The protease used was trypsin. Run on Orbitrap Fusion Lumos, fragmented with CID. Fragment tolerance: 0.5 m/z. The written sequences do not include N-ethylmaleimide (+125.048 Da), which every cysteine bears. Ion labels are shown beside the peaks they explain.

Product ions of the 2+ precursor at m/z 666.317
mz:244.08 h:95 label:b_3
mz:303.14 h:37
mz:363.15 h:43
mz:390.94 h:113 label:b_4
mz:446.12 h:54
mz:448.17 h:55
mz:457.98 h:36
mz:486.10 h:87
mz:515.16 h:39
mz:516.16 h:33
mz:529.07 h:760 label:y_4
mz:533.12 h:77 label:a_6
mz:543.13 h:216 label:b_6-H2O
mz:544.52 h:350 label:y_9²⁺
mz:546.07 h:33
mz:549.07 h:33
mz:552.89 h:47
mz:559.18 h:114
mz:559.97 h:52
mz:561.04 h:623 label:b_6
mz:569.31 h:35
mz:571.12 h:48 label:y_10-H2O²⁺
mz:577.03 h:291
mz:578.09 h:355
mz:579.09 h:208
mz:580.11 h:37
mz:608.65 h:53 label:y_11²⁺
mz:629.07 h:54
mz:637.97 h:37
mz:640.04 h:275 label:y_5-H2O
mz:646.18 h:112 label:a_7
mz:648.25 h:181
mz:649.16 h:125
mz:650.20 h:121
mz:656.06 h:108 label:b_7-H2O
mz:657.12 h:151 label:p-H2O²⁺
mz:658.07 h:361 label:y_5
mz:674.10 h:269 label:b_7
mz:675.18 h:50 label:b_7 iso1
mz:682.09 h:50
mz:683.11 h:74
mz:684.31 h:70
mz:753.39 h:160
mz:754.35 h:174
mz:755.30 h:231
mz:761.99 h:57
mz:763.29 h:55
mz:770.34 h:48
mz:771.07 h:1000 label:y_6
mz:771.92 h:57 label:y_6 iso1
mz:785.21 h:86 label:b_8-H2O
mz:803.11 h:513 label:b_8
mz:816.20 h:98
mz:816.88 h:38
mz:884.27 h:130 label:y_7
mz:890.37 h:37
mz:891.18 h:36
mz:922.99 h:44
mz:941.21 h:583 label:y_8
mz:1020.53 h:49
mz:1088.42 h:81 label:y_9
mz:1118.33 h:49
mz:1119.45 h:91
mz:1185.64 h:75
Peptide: DGAFGLIEPEFH (0.99)
PTMs: none
Theoretical neutral mass: 1330.6194 Da
Matched intensity: 63%
Measured neutral mass: 1330.619 Da